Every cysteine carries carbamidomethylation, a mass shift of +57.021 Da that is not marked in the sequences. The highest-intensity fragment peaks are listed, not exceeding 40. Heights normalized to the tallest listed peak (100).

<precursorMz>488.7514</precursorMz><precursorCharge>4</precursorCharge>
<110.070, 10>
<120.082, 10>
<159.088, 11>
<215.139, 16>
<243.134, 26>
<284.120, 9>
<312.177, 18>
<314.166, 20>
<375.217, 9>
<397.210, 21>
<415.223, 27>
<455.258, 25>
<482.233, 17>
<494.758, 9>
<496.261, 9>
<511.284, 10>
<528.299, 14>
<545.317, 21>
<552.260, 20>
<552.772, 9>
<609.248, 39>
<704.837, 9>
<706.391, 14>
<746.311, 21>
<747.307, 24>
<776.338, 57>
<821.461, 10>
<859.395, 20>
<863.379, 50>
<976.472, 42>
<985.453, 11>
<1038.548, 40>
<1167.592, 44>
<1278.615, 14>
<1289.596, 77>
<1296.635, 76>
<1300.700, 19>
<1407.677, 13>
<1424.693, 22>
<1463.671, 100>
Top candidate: LEATLQEEEAIRQEHR (confidence 99%)
Mods: none | Molecular formula: C81H134N26O30 | Calculated mass: 1950.9759 Da | Mass error: +0.3 ppm | Bonds covered: 9 of 15 | Observed mass: 1950.976 Da | Order taken from the database: L1-E2, A10-E14, H15-R16
Peaks accounted for: 1296.635 [y10]; 1167.592 [y9]; 1038.548 [y8]; 415.223 [b4]; 243.134 [b2]; 455.258 [y7^2]; 1424.693 [y11]; 397.210 [b4-H2O]; 314.166 [b3]; 552.260 [y4-NH3]; 312.177 [y2]; 215.139 [a2]; 528.299 [b5]; 1278.615 [y10-H2O]; 1407.677 [y11-NH3]; 110.070 [immonium H]

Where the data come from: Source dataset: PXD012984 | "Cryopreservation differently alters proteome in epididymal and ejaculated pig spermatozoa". Taxonomy: Sus scrofa domesticus. Sample details: material: spermatozoa. Cleaved with trypsin. Note that the instrument was TripleTOF 5600.